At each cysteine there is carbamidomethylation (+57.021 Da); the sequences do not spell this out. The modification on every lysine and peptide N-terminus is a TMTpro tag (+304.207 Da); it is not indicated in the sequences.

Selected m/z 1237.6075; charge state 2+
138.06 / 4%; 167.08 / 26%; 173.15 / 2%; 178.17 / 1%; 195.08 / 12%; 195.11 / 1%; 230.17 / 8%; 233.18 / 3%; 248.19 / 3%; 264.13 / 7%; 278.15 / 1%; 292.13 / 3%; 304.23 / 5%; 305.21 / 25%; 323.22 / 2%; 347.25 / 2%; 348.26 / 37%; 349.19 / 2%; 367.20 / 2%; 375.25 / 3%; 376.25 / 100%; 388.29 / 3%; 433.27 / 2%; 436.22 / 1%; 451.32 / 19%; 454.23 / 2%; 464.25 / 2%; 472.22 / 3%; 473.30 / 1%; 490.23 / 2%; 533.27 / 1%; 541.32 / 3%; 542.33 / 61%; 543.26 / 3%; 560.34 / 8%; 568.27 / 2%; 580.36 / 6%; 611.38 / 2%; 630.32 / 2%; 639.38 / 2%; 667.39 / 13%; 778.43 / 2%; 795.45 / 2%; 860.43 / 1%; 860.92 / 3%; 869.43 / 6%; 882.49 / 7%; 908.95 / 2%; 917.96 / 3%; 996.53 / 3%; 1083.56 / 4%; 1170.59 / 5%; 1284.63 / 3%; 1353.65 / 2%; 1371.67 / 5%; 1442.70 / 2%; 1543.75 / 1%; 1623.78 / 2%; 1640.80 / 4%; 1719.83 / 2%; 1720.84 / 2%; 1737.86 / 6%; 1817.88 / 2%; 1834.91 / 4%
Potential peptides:
1. APS[Phospho]PPPTASNSSNSQSEK [99%]
Modifications: phosphorylation on S3
Elemental formula: C88[13C]14H167N24[15N]4O40P
Matched intensity: 75%
Residues the ladder does not order: none
Fragment matches: [(195.11, "int(PP)"), (305.21, "tag ion"), (348.26, "a1"), (367.20, "int(PPTA)"), (376.25, "b1"), (451.32, "y1"), (454.23, "int(PPTAS)"), (464.25, "int(PPPTA)"), (473.30, "b2"), (542.33, "b3-H3PO4"), (568.27, "int(PPTASN)"), (580.36, "y2"), (639.38, "b4-H3PO4"), (667.39, "y3"), (778.43, "y4-NH3"), (795.45, "y4"), (860.43, "y14-H2O(2+)"), (860.92, "y14-NH3(2+)"), (869.43, "y14(2+)"), (882.49, "y5"), (908.95, "y15-H2O(2+)"), (917.96, "y15(2+)"), (996.53, "y6"), (1083.56, "y7"), (1170.59, "y8"), (1284.63, "y9"), (1353.65, "y10-H2O"), (1371.67, "y10"), (1442.70, "y11"), (1543.75, "y12"), (1623.78, "y13-NH3"), (1640.80, "y13"), (1719.83, "y14-H2O"), (1720.84, "y14-NH3"), (1737.86, "y14"), (1817.88, "y15-NH3"), (1834.91, "y15")]

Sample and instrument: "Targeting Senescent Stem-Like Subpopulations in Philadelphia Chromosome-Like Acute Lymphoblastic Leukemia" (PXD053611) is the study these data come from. The sample was taken from Mus musculus. Conditions of this sample: run type: fraction series; material: leukemia cells from xenograft; health: CRLF2-rearranged Ph-like B-cell acute lymphoblastic leukemia; treatment: ruxolitinib in vivo; extract: TiO2 phosphopeptide enrichment; mixed channels: ruxolitinib 0, 3, 7, 28, 56 days in two xenograft models; fraction: 16. The protein sample was treated with trypsin for digestion. Recorded with HCD fragmentation (instrument: Q Exactive HF).